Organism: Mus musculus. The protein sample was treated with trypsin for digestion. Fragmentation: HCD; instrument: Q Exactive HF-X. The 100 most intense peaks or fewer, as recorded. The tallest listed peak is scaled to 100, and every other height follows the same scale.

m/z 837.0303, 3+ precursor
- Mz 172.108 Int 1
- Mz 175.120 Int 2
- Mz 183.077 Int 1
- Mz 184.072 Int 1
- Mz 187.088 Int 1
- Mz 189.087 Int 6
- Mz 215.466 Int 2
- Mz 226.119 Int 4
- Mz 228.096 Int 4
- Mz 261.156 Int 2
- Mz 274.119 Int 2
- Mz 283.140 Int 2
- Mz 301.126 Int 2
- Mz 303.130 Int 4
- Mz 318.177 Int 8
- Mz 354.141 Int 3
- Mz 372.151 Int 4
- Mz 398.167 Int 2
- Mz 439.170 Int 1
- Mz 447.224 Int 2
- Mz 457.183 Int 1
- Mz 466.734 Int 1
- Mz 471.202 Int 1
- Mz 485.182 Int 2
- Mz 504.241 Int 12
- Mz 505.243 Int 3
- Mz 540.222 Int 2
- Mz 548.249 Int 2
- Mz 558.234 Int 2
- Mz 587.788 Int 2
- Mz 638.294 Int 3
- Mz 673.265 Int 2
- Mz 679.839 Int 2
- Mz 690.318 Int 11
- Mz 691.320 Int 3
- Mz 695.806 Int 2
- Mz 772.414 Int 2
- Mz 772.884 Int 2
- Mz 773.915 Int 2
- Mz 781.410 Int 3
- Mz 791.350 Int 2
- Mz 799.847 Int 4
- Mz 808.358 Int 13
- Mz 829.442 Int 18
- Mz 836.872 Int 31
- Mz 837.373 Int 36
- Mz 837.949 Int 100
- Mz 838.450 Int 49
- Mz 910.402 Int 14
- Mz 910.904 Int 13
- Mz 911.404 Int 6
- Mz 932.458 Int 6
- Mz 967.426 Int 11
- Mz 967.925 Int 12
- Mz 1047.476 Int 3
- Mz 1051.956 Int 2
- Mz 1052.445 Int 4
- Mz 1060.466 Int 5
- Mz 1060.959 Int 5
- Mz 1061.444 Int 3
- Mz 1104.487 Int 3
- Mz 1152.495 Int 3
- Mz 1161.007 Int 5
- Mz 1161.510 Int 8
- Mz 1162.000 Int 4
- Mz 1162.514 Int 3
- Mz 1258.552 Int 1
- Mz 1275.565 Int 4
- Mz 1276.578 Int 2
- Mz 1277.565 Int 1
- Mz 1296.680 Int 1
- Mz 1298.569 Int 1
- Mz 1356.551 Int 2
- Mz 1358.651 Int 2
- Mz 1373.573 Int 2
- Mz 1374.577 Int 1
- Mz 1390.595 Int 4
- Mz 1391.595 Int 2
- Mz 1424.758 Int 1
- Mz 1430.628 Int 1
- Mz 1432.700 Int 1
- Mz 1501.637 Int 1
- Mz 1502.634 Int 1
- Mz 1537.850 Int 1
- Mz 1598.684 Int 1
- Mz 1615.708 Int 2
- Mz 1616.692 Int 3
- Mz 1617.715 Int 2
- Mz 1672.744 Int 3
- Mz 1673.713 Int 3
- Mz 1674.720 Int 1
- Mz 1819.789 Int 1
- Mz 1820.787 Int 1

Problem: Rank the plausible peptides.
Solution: STGGSWNFGPQDNNDNKWGEGNK
Confidence: confident

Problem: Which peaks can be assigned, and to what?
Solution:
y2	261.156
y3	318.177
y4	447.224
y5	504.241
y6	690.318
y8	932.458
y8++	466.734
y9	1047.476
y10	1161.510
y11	1275.565
y11++	638.294
y12	1390.595
y12++	695.806
y14	1615.708
y14++	808.358
y15	1672.744
y17++	967.426
y18++	1060.466
y21++	1161.007
b2	189.087
b4	303.130
b17	1819.789
b17++	910.402
y11-NH3	1258.552
y12-NH3	1373.573
y13-NH3	1501.637
y14-NH3	1598.684
y14-NH3++	799.847
y18-NH3++	1051.956
y21-NH3++	1152.495
b3-H2O	228.096
b5-H2O	372.151
b6-H2O	558.234
b7-NH3	673.265
int(PQ)	226.119
int(SW)	274.119
int(GPQ)	283.140
int(GPQD)	398.167
y5 M+1	505.243
y6 M+1	691.320
b17++ M+1	910.904
b17++ M+2	911.404
y17++ M+1	967.925
y18++ M+1	1060.959
y10 M+1	1162.514
y11 M+1	1276.578
y12-NH3 M+1	1374.577
y12 M+1	1391.595
y13-NH3 M+1	1502.634
b17 M+1	1820.787

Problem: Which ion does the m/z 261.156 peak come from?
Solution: m/z 261.156 is identified as y2, representing the last 2 residues (NK), charge 1+.

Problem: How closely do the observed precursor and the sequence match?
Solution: The expected m/z is 837.0303, making the error 0.0 ppm.